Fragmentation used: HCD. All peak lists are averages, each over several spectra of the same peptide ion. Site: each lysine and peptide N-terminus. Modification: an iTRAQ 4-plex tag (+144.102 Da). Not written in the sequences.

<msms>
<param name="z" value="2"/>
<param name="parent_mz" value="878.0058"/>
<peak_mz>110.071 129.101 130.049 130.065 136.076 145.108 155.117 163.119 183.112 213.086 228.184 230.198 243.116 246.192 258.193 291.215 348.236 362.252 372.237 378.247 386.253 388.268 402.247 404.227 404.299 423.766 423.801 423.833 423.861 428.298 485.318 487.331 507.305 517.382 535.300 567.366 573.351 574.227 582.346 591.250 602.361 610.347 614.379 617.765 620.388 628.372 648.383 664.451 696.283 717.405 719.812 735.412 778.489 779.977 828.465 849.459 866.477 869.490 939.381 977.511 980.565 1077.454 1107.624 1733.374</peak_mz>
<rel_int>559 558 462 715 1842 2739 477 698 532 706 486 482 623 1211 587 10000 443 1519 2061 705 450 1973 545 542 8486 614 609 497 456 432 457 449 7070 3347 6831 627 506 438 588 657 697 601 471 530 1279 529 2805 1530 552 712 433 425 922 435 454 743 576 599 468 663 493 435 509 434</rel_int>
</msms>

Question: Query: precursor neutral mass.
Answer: 1753.997 Da = 2 × (m/z − 1.00728).

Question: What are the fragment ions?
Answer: 136.076 = immonium Y | 145.108 = cleaved tag | 230.198 = a1 | 258.193 = b1 | 291.215 = y1 | 372.237 = b2 | 404.299 = y2 | 507.305 = a3 | 517.382 = y3 | 535.300 = b3 | 620.388 = a4 | 648.383 = b4 | 664.451 = y4 | 717.405 = b5-H2O | 735.412 = b5 | 778.489 = y5 | 849.459 = b6 | 869.490 = precursor-NH3^2+ | 977.511 = b7 | 1107.624 = y8

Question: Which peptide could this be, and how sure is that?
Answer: INYLSNQNFILK (confidence 99%)

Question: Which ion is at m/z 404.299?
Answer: m/z 404.299 = y2; the last 2 residues (LK), charge 1+.

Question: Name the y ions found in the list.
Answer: y1, y2, y3, y4, y5 and y8.

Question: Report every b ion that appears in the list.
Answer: b1, b2, b3, b4, b5, b6 and b7.